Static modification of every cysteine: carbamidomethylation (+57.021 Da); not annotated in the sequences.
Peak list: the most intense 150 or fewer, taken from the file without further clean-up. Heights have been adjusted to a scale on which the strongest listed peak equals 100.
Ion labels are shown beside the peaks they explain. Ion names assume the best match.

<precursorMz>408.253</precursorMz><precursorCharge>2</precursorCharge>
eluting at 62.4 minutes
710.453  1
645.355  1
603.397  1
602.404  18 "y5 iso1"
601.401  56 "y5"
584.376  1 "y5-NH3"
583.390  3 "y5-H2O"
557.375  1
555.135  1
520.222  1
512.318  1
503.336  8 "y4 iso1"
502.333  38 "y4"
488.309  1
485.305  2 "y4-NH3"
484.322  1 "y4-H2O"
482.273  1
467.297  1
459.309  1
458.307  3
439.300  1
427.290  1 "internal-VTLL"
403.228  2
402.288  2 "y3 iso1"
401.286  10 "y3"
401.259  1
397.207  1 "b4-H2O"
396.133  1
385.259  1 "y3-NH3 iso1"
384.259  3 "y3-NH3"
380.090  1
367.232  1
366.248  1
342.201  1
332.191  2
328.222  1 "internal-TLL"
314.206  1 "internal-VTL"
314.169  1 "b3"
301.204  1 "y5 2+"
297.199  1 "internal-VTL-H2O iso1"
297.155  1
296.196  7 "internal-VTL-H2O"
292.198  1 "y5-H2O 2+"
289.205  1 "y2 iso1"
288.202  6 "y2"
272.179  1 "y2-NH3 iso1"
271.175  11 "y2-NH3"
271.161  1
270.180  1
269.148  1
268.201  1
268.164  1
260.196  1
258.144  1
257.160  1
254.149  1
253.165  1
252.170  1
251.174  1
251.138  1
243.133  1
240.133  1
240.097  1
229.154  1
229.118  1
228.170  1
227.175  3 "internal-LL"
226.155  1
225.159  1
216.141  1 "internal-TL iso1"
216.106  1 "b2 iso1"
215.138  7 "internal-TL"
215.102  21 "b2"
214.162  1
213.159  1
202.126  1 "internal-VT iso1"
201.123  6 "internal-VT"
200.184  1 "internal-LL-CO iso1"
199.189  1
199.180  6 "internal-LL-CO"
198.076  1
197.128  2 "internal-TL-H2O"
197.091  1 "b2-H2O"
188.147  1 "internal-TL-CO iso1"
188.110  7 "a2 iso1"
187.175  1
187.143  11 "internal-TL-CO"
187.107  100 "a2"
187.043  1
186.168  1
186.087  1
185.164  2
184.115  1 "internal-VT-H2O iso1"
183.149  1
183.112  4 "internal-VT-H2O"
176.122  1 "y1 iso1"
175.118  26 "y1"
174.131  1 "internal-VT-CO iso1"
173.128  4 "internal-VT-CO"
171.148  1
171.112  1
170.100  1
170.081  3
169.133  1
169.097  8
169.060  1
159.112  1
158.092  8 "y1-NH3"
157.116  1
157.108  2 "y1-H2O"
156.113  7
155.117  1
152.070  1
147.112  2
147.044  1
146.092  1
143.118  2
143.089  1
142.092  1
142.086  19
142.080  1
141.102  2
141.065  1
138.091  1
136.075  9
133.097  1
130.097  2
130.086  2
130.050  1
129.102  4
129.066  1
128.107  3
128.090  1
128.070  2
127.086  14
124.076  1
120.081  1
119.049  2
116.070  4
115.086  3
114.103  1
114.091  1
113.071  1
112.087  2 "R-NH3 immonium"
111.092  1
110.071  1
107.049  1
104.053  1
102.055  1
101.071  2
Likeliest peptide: DVVTLLR (confidence 98%)
Modified residues: none | Formula: C36H66N10O11 | Monoisotopic mass: 814.4913 Da | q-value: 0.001 | Stretches of unproven order: D1-V2

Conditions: Biological source: Brugia malayi. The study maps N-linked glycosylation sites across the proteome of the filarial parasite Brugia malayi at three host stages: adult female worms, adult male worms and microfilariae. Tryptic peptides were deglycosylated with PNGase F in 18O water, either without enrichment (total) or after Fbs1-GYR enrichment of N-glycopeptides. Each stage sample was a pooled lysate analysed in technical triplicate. Recorded for this sample: material: microfilariae; time: microfilariae; treatment: PNGase F deglycosylation in 18O water; extract: total tryptic peptides (no enrichment). Peptides were produced with trypsin as the protease. Spectra were acquired by HCD fragmentation; the instrument was Q Exactive.